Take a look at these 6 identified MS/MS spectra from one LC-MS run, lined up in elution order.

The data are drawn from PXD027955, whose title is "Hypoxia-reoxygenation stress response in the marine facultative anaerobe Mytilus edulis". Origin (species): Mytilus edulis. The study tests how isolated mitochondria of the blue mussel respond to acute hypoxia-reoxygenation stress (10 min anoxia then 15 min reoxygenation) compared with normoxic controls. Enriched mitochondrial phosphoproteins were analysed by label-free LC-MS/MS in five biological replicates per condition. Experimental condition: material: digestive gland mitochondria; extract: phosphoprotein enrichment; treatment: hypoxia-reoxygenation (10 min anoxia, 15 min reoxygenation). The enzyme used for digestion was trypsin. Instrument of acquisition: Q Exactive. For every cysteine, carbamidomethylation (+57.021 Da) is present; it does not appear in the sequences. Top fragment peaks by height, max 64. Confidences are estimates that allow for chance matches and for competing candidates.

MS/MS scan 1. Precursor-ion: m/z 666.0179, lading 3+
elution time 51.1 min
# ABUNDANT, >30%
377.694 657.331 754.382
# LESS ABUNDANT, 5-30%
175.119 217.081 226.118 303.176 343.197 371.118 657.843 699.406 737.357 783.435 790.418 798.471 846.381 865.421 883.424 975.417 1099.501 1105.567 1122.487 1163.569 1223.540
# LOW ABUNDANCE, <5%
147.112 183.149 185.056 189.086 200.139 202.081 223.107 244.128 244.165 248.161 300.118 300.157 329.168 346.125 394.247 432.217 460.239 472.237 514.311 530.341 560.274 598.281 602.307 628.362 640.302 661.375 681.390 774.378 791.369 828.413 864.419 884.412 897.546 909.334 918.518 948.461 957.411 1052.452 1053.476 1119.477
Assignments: 175.119 [y1], 303.176 [y2], 432.217 [y3], 560.274 [y4], 657.331 [y5], 329.168 [y5^2], 754.382 [y6], 377.694 [y6^2], 883.424 [y7], 1099.501 [y9], 628.362 [b6], 699.406 [b7], 798.471 [b8], 897.546 [b9], 640.302 [y5-NH3], 737.357 [y6-NH3], 865.421 [y7-H2O], 681.390 [b7-H2O], 189.086 [int(SE-CO)], 217.081 [int(SE)], 226.118 [int(PQ)], 244.128 [int(TAA)], 343.197 [int(VTAA)], 346.125 [int(SEE)]
Assignment: VKEVTAAVVSEEPPQEQR
ID confidence: 0.99
Error: +2.3 ppm
Bonds covered: 11 of 17

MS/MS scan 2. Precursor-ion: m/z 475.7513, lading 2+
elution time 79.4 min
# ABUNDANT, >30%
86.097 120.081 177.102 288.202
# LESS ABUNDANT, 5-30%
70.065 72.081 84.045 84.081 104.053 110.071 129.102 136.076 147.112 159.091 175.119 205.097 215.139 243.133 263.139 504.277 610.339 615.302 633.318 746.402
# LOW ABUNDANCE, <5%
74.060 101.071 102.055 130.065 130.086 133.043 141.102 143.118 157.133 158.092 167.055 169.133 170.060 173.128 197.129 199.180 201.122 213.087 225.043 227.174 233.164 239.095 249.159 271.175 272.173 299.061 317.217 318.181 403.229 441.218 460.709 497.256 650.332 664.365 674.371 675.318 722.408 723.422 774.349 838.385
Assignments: 175.119 [y1], 288.202 [y2], 403.229 [y3], 504.277 [y4], 633.318 [y5], 746.402 [y6], 205.097 [b2], 318.181 [b3], 158.092 [y1-NH3], 271.175 [y2-NH3], 177.102 [a2], 215.139 [int(LE-CO)], 243.133 [int(LE)], 74.060 [Imm-T], 84.045 [Imm-E-H2O], 86.097 [Imm-L/I], 102.055 [Imm-E], 120.081 [Imm-F]
Assignment: GFLETDLR
ID confidence: 0.99
Error: +1.2 ppm
Bonds covered: 6 of 7

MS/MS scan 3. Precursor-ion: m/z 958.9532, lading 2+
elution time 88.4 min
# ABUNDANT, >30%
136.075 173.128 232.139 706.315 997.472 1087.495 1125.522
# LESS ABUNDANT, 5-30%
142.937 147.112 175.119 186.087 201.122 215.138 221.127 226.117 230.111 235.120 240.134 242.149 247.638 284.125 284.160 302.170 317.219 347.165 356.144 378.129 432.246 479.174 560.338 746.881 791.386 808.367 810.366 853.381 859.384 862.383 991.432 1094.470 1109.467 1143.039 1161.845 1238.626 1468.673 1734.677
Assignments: 147.112 [y1], 317.219 [y3], 432.246 [y4], 560.338 [y5], 997.472 [y8], 1125.522 [y9], 1238.626 [y10], 1468.673 [y12], 808.367 [y13^2], 201.122 [b2], 302.170 [b3], 284.160 [b3-H2O], 173.128 [a2], 215.138 [int(IT)], 242.149 [int(LQ)], 378.129 [int(FDD)], 479.174 [int(TFDD)], 136.075 [Imm-Y]
Assignment: SITFDDLQCYNKDGIK
ID confidence: 0.99
Error: -3.5 ppm
Bonds covered: 10 of 15

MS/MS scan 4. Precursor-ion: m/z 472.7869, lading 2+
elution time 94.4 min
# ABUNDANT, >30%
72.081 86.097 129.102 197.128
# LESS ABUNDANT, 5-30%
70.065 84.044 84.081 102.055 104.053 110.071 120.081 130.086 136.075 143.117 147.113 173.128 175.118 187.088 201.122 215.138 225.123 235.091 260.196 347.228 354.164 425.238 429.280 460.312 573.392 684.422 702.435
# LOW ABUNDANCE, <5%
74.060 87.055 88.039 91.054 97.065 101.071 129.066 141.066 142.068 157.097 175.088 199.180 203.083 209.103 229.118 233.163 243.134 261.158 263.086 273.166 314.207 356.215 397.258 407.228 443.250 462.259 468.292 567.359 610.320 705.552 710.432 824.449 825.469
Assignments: 147.113 [y1], 260.196 [y2], 347.228 [y3], 460.312 [y4], 573.392 [y5], 702.435 [y6], 243.134 [b2], 129.102 [y1-H2O], 130.086 [y1-NH3], 684.422 [y6-H2O], 225.123 [b2-H2O], 354.164 [b3-H2O], 102.055 [a1], 215.138 [a2], 173.128 [int(LS-CO)], 201.122 [int(LS)], 314.207 [int(ILS)], 356.215 [int(LEI)], 443.250 [int(EILS)], 84.044 [Imm-E-H2O], 84.081 [Imm-K-NH3], 86.097 [Imm-L/I]
Assignment: ELEILSIK
ID confidence: 0.99
Error: +0.3 ppm
Bonds covered: 6 of 7

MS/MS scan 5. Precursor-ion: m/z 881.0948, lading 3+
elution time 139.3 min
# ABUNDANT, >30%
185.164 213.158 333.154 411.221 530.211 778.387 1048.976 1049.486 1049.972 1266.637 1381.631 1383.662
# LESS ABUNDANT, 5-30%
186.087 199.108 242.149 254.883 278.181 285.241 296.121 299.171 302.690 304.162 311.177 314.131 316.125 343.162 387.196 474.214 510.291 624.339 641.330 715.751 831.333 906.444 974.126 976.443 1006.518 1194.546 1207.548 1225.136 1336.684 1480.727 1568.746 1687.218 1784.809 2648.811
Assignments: 411.221 [y3], 510.291 [y4], 641.330 [y5], 778.387 [y6], 906.444 [y7], 1480.727 [y12], 1048.976 [y18^2], 213.158 [b2], 185.164 [a2], 296.121 [int(PTD-H2O)], 299.171 [int(LQG)], 314.131 [int(PTD)], 333.154 [int(QGF)], 1049.486 [y18^2 iso1]
Assignment: VLQGFPTDTDSVDNFVQHMVTYK
ID confidence: 0.90
Error: +3.6 ppm
Bonds covered: 8 of 22

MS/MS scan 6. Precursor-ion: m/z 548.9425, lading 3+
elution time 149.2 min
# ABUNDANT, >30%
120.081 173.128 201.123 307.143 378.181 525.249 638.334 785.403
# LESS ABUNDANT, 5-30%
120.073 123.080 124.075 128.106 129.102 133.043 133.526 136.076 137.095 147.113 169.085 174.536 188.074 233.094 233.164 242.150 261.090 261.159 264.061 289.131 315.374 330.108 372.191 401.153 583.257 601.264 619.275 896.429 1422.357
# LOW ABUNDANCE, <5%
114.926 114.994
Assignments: 147.113 [y1], 307.143 [y2], 378.181 [y3], 525.249 [y4], 638.334 [y5], 785.403 [y6], 201.123 [b2], 619.275 [b6], 129.102 [y1-H2O], 289.131 [y2-H2O], 896.429 [y7-NH3], 601.264 [b6-H2O], 173.128 [a2], 233.094 [int(ME-CO)], 233.164 [int(FL-CO)], 242.150 [int(LQ)], 261.090 [int(ME)], 261.159 [int(FL)], 120.081 [Imm-F], 133.043 [Imm-C(cam)]
Assignment: TVMESALQFLFACK
ID confidence: 0.99
Error: +0.3 ppm
Bonds covered: 8 of 13